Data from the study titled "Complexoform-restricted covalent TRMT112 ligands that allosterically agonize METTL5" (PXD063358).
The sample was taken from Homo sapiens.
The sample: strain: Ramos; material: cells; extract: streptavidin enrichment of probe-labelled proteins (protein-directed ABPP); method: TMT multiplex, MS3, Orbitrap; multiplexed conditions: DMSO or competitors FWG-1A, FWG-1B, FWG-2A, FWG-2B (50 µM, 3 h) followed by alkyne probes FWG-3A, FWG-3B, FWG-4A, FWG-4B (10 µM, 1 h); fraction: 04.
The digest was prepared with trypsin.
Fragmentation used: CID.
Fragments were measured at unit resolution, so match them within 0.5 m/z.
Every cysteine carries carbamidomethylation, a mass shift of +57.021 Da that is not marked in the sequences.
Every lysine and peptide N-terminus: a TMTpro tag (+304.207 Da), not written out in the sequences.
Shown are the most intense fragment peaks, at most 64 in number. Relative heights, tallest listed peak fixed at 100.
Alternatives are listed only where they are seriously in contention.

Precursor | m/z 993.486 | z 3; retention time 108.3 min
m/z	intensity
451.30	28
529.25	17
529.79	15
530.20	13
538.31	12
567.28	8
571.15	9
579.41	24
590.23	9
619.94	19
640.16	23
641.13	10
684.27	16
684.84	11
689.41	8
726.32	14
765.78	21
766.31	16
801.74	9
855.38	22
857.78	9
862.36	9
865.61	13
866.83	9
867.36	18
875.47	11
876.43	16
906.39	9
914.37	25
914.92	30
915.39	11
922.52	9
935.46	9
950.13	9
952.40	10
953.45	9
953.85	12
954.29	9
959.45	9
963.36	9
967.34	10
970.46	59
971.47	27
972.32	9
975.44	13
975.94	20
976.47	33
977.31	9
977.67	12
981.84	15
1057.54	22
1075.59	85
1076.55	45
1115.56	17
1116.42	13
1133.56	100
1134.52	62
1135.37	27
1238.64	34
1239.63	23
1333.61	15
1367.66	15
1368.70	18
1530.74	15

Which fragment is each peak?
451.30 -> y1, 579.41 -> y2, 726.32 -> y3, 855.38 -> y4, 970.46 -> y5, 1133.56 -> y6, 567.28 -> y6++, 1333.61 -> y8, 689.41 -> b4, 875.47 -> b6, 976.47 -> b7, 1075.59 -> b8, 1238.64 -> b9, 1367.66 -> b10, 684.27 -> b10++, 1530.74 -> b11, 765.78 -> b11++, 867.36 -> b13++, 1115.56 -> y6-H2O, 1057.54 -> b8-H2O, 914.92 -> b14-H2O++, 952.40 -> y12++ or y5-H2O, 971.47 -> y5 M+1, 977.31 -> b7 M+1, 1076.55 -> b8 M+1, 1116.42 -> y6-H2O M+1, 1134.52 -> y6 M+1, 1239.63 -> b9 M+1

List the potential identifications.
ALAEDATVYEYDSIYDEM(ox)QK - very high

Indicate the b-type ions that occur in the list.
b4, b6, b7, b8, b9, b10, b11 and b13.